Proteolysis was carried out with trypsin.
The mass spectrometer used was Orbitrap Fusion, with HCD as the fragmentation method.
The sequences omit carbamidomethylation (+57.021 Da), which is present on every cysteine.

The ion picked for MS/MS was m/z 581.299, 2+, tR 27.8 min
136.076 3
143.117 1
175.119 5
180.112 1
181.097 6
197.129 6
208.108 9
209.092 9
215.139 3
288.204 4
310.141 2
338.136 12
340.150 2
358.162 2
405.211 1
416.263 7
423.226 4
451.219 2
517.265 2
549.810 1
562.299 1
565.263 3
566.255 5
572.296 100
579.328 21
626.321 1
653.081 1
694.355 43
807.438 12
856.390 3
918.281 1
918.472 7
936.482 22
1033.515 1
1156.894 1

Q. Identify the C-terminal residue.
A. R, arginine.

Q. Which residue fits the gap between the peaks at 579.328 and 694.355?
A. The gap comes to 115.027. The residue that fits is aspartate (D), residue mass 115.027.

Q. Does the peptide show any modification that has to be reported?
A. None to report.

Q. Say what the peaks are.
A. {"immonium Y": 136.076, "y1": 175.119, "b2-H2O": 208.108, "b2-NH3": 209.092, "y2": 288.204, "b3-NH3": 338.136, "int(EID-H2O)": 340.150, "int(EID)": 358.162, "y3": 416.263, "b4-NH3": 451.219, "y8^2+": 517.265, "y4-NH3": 562.299, "b5-H2O": 565.263, "prec-H2O^2+": 572.296, "y4": 579.328, "y5": 694.355, "y6": 807.438, "b7-H2O": 856.390, "y7-H2O": 918.472, "y7": 936.482}

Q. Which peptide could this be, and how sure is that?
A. {"QPEIDYQLR": "almost certain, 99%"}

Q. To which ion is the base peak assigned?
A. The ion observed at m/z 572.296 is prec-H2O^2+. It represents the whole peptide after loss of water.